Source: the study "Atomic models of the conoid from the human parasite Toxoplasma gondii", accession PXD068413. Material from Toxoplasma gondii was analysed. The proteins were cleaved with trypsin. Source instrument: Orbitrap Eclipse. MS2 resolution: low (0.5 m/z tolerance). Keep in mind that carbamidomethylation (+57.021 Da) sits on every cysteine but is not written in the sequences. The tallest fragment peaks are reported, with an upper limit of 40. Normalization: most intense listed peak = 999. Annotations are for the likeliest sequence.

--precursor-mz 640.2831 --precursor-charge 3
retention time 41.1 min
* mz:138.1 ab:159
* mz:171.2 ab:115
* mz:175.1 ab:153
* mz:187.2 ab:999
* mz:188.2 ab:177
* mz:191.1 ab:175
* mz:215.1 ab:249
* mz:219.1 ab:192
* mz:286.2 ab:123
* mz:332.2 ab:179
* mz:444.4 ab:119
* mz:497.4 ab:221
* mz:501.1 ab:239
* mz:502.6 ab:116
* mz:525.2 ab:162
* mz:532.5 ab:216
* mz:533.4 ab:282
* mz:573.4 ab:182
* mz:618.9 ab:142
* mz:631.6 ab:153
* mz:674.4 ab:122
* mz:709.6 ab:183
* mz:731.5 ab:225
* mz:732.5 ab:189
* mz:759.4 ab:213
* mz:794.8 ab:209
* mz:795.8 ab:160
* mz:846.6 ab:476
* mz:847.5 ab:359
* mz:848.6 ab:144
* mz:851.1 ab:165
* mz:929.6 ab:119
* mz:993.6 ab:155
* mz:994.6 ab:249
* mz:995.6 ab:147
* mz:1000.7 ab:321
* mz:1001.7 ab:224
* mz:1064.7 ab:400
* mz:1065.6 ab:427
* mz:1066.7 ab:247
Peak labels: 175.1 (y1), 191.1 (a2), 219.1 (b2), 286.2 (y2-NH3), 332.2 (b3), 674.4 (b7), 709.6 (y11^2), 794.8 (y13^2), 851.1 (y14^2), 1064.7 (b10)
Call: M(ox)ALAVGDTECEFM(ox)EKR [90%]
Modified residues: oxidation on M1 and oxidation on M13 | Calculated mass: 1917.8271 Da | Precursor mass error: +0.2 ppm | Matched intensity: 21% | Bonds covered: 6 of 15 | From protein: FAD Malate-dehydrogenase (MDH-FAD) (TGME49_288500, S8GHC9) | Residues: 198-213 | Species: Toxoplasma gondii | Observed mass: 1917.827 Da